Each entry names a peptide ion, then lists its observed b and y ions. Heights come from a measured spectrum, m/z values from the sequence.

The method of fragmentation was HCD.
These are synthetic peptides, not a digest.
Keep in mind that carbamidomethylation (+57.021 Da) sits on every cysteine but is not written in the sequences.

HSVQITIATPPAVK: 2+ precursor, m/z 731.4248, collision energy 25
147.113 15 y1
225.098 78 b2
246.181 9 y2
324.167 26 b3
414.271 8 y4
425.743 2 b8++
452.225 27 b4
476.267 3 b9++
511.324 100 y5
524.793 2 b10++
565.309 44 b5
573.319 3 b11++
608.838 3 b12++
612.372 30 y6
658.372 3 b13++
662.895 1 y13++
666.357 11 b6
683.409 31 y7
779.441 16 b7
796.493 16 y8
850.478 20 b8
897.540 59 y9
951.526 59 b9
1010.624 26 y10
1138.683 38 y11
1145.631 1 b11
1216.668 7 b12
1237.751 53 y12
1315.737 7 b13
1324.783 26 y13

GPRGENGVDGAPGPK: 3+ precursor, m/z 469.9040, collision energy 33
147.113 9 y1
155.081 4 b2
199.624 2 y4++
244.166 14 y2
301.187 7 y3
311.183 2 b3
334.659 3 b7++
370.701 8 y8++
398.240 68 y4
497.247 7 b5
526.298 28 y6
554.263 3 b12++
611.290 10 b6
641.325 100 y7
668.311 67 b7
740.394 6 y8
767.379 2 b8
797.415 3 y9

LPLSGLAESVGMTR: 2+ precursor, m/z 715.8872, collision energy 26
175.119 5 y1
211.144 33 b2
276.167 4 y2
324.228 13 b3
407.207 3 y3
411.260 11 b4
464.229 11 y4
468.282 15 b5
563.297 4 y5
581.366 11 b6
610.819 4 y12++
650.329 24 y6
652.403 6 b7
659.345 100 y13++
779.372 25 y7
781.445 4 b8
850.409 45 y8
963.493 15 y9
967.546 3 b10
1020.514 30 y10
1024.567 2 b11
1107.546 55 y11
1155.608 2 b12
1220.630 30 y12
1317.683 3 y13

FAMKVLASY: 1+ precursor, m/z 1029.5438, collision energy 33
182.081 8 y1
219.113 33 b2
269.113 11 y2
350.153 22 b3
478.248 35 b4
577.317 100 b5
680.398 8 y6
690.401 45 b6
761.438 30 b7
848.470 9 b8

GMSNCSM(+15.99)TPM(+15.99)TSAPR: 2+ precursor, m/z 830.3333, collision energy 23
189.069 6 b2
272.172 54 y2
343.209 29 y3
390.144 6 b4
430.241 10 y4
531.289 8 y5
635.765 22 y11++
692.786 26 y12++
736.302 64 y13++
775.377 100 y7
876.424 38 y8
1023.460 8 y9
1110.492 28 y10

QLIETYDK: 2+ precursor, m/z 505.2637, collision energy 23
147.113 10 y1
242.150 21 b2
262.140 12 y2
328.150 1 y5++
355.234 6 b3
384.692 42 y6++
425.203 21 y3
441.234 1 y7++
484.277 1 b4
526.251 68 y4
655.293 100 y5
768.377 74 y6
863.415 2 b7
881.461 8 y7

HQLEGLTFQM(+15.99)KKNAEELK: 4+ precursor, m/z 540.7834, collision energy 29
147.113 19 y1
254.629 6 b4++
260.197 30 y2
266.125 28 b2
283.140 6 b5++
339.682 2 b6++
352.185 1 y6++
379.209 24 b3
389.239 4 y3
390.206 19 b7++
412.220 3 y10+++
461.243 16 y11+++
480.280 3 y8++
494.926 42 y12+++
508.251 12 b4
518.282 3 y4
527.769 3 b9++
532.620 4 y13+++
551.627 4 y14+++
553.797 15 y9++
565.273 100 b5
589.319 8 y5
617.827 26 y10++
632.336 4 y16+++
634.312 7 b16+++
672.007 2 b17+++
678.357 53 b6
691.361 79 y11++
703.362 10 y6
741.885 86 y12++
779.405 15 b7
798.427 4 y13++
826.937 13 y14++
831.457 5 y7
891.459 3 y15++
926.473 2 b8
959.552 2 y8

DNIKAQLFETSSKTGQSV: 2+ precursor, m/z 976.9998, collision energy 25
230.077 93 b2
333.177 11 y3
343.161 53 b3
471.256 18 b4
491.246 26 y5
542.293 62 b5
619.341 20 y6
670.352 64 b6
706.373 29 y7
782.404 47 b14++
783.436 54 b7
793.405 50 y8
805.923 100 y15++
810.915 13 b15++
862.465 43 y16++
874.944 91 b16++
894.453 71 y9
918.460 76 b17++
919.486 85 y17++
930.504 47 b8
1023.495 67 y10
1059.547 41 b9
1170.564 87 y11
1247.627 12 b11
1283.648 41 y12
1411.706 30 y13
1482.743 29 y14

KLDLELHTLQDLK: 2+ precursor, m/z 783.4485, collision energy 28
147.113 21 y1
242.186 17 b2
260.197 91 y2
357.213 33 b3
375.224 22 y3
470.297 12 b4
503.282 16 y4
532.311 3 b9++
596.340 12 b10++
599.340 27 b5
605.346 8 y10++
616.366 17 y5
653.854 100 b11++
662.859 49 y11++
710.396 55 b12++
712.424 31 b6
717.414 39 y6
719.401 58 y12++
849.483 28 b7
854.473 57 y7
950.531 19 b8
967.557 45 y8
1063.615 18 b9
1096.600 31 y9
1191.673 18 b10
1209.684 34 y10
1306.700 72 b11
1324.711 37 y11
1419.784 18 b12
1437.795 18 y12

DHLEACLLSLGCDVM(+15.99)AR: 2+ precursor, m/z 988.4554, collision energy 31
175.119 6 y1
246.156 4 y2
253.093 100 b2
366.177 62 b3
393.191 5 y3
492.260 14 y4
495.220 48 b4
566.257 37 b5
607.287 4 y5
726.288 37 b6
767.317 8 y6
824.339 50 y7
839.372 39 b7
930.942 14 y16++
937.423 24 y8
952.456 41 b8
1024.455 63 y9
1039.488 14 b9
1137.539 44 y10
1152.572 6 b10
1209.593 4 b11
1250.623 20 y11
1410.654 27 y12
1481.691 27 y13
1484.651 4 b13
1610.734 22 y14
1723.818 11 y15

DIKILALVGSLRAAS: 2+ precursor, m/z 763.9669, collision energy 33
177.087 1 y2
229.118 6 b2
357.213 21 b3
404.225 4 y4
470.297 70 b4
517.309 4 y5
583.381 18 b5
604.341 10 y6
640.408 4 b12++
649.911 18 y13++
654.419 15 b6
661.363 69 y7
675.927 2 b13++
706.453 3 y14++
711.446 3 b14++
760.431 55 y8
767.503 7 b7
866.571 4 b8
873.515 54 y9
923.592 2 b9
944.552 83 y10
1057.636 100 y11
1170.720 44 y12
1298.815 4 y13

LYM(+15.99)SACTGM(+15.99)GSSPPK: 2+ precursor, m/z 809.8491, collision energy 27
147.113 1 y1
244.166 13 y2
277.155 26 b2
341.218 97 y3
424.190 40 b3
428.250 19 y4
511.222 8 b4
515.282 4 y5
519.223 1 y10++
572.304 18 y6
582.259 19 b5
671.775 87 y13++
719.339 8 y7
742.290 7 b6
753.307 31 y14++
776.361 44 y8
843.338 6 b7
877.408 46 y9
1037.439 100 y10
1047.394 4 b9
1104.416 1 b10
1108.476 37 y11
1191.448 5 b11
1195.508 83 y12
1342.544 19 y13